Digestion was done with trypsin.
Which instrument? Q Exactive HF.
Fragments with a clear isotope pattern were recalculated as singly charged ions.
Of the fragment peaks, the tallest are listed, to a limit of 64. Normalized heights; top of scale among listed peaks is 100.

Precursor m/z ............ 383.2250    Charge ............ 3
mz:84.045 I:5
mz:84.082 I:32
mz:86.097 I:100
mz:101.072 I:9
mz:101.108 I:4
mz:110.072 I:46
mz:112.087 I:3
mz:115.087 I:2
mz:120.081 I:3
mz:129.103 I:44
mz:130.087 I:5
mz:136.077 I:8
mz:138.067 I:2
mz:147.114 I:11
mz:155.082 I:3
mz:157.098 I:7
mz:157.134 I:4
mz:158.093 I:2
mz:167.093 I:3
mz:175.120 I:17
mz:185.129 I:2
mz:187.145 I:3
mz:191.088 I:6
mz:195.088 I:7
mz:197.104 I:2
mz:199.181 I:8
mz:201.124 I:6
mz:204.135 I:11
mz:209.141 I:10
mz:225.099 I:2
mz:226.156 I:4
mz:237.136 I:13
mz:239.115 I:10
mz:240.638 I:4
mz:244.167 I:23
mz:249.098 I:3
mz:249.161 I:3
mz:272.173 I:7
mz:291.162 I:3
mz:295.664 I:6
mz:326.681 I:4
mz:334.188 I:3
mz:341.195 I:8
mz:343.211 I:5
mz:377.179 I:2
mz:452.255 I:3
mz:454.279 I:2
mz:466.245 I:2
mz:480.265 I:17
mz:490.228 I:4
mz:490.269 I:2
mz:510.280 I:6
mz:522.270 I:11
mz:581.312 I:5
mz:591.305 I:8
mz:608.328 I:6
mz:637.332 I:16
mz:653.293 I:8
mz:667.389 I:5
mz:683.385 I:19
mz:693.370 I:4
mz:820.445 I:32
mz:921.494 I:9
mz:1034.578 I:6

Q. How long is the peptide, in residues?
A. Peptide length = 11 residues.

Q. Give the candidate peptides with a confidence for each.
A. ILTHGATIHGK
Reliability: firm

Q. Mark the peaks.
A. 147.114 y1, 204.135 y2, 341.195 y3, 454.279 y4, 683.385 y7, 820.445 y8, 921.494 y9, 1034.578 y10, 129.103 y1-H2O, 130.087 y1-NH3, 199.181 a2, 167.093 HG-CO internal, 195.088 HG internal, 239.115 TH internal, 84.082 K-NH3 immonium, 86.097 L/I immonium, 101.108 K immonium, 110.072 H immonium

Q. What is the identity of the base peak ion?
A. At m/z 86.097 the ion is L/I immonium, which denotes the immonium ion of leucine or isoleucine.

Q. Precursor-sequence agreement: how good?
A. Expected m/z 383.2243; deviation +1.9 ppm.

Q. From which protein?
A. Long-chain-fatty-acid--CoA ligase (SRIMR7_18800, A0ABY3Z6Y0), residues 15 to 25.